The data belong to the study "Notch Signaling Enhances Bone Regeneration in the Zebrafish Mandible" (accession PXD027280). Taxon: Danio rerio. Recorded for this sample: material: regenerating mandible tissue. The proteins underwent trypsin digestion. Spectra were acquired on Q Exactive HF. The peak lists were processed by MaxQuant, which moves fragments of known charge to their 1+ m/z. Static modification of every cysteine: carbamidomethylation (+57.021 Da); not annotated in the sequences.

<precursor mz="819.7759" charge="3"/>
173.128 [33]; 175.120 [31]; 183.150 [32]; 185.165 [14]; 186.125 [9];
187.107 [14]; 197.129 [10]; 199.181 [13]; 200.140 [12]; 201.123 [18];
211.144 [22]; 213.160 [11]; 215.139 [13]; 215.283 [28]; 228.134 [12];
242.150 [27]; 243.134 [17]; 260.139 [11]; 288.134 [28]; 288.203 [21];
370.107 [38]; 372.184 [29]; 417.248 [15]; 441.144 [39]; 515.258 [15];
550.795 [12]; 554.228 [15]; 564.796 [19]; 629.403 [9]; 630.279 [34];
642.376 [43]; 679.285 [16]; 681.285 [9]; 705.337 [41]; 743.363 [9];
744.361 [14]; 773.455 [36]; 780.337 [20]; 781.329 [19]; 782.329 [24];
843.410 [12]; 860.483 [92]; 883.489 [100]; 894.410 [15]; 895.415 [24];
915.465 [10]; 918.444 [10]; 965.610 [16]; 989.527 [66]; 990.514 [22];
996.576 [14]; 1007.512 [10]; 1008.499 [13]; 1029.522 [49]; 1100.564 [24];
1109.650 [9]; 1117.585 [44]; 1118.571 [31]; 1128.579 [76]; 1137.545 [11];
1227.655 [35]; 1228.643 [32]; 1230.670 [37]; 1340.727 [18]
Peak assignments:
175.12 → y1 +R
288.20 → y2 +I
417.25 → y3 +E
629.40 → y5 +LV
773.46 → y7 +GS
860.48 → y8 +S
989.53 → y9 +E
1117.59 → y10 +Q
1230.67 → y11 +I
187.11 → b2 +SV
705.34 → b6
915.47 → b8 +PI
1029.52 → b9 +N
515.26 → b9++
1128.58 → b10 +V
564.80 → b10++
1227.66 → b11 +V
1340.73 → b12 +I
1100.56 → y10-NH3
173.13 → int(SL-CO)
183.15 → int(PI-CO)
185.17 → int(VI-CO)
200.14 → int(IN-CO)
201.12 → int(SL)
211.14 → int(PI)
213.16 → int(VI)
215.14 → int(EI-CO)
228.13 → int(IN)
242.15 → int(IQ)
243.13 → int(EI)
Call: SVYAHFPINVVIQESGSLVEIR
Estimated confidence: 0.99
Close rivals: none found
Modifications: none
Calculated monoisotopic mass: 2456.3064 Da
Precursor mass error: -0.2 ppm
Bond coverage: 14 of 21
Neutral mass: 2456.306 Da